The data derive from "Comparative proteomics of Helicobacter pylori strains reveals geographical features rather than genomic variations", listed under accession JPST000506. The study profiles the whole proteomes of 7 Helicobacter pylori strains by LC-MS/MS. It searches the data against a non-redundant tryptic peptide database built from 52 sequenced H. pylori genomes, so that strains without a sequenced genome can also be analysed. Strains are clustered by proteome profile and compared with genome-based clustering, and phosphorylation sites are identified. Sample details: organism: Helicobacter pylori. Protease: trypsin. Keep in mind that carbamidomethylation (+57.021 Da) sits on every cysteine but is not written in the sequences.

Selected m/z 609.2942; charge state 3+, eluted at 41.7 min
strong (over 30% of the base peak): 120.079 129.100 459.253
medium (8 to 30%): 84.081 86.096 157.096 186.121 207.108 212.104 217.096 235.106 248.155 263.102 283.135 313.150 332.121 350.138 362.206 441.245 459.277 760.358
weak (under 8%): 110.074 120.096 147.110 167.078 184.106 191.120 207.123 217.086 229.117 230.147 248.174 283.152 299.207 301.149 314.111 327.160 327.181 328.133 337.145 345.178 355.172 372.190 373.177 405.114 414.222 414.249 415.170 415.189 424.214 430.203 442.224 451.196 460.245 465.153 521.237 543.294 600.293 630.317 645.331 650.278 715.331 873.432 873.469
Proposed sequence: GVFDSFDGKIDADPNTK, 0.90
Formula: C80H120N20O29
Intensity explained: 66%
Backbone bonds with an ion: 7 of 16
Peak assignments: Imm-K-NH3 = 84.081 | Imm-L/I = 86.096 | Imm-F = 120.079 | a2+ = 129.100 | y1+ = 147.110 | b2+ = 157.096 | PN internal = 212.104 | SF-H2O internal = 217.096 | ID internal = 229.117 | y2-H2O+ = 230.147 | SF internal = 235.106 | FD internal = 263.102 | GKI internal = 299.207 | DGK internal = 301.149 | PNT internal = 313.150 | FDS-H2O internal = 332.121 | y3-NH3+ = 345.178 | FDS internal = 350.138 | y3+ = 362.206 | y4-H2O+ = 441.245 | y4-NH3+ = 442.224 | y4+ = 459.253 | y6+ = 645.331 | y7+ = 760.358 | y8+ = 873.432